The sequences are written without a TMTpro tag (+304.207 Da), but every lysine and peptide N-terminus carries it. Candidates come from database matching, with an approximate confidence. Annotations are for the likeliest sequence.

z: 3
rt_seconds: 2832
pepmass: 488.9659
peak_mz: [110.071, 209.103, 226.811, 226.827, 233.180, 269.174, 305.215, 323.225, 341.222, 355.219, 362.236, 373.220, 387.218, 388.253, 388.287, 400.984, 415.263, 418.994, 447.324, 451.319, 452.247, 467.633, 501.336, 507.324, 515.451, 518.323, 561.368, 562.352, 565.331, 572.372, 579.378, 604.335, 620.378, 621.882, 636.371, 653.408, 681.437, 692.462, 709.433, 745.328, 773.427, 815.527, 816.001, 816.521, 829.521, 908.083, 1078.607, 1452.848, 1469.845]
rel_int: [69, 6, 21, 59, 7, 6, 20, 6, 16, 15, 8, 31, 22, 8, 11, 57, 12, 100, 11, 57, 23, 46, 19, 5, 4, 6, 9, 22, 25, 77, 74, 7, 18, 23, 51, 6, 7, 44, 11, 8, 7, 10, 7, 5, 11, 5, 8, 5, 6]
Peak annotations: 110.07 = immonium H | 305.22 = tag ion | 387.22 = b4^2 | 415.26 = y4^2 | 451.32 = y1 | 452.25 = b1 | 467.63 = precursor-CH4SO^3 | 501.34 = b2-CH4SO | 507.32 = y6^2 | 561.37 = y2-H2O | 562.35 = y2-NH3 | 565.33 = b2 | 572.37 = b3-CH4SO | 579.38 = y2 | 636.37 = b3 | 692.46 = y3 | 709.43 = b4-CH4SO | 773.43 = b4 | 829.52 = y4
Proposed peptide: M[Oxidation]IAHLQK (99%)
Explained intensity: 55%
Cleavages seen: 6 of 6
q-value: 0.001
Neutral mass: 1463.876 Da

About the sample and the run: Digestion of the proteins employed trypsin. Run on Orbitrap Fusion Lumos.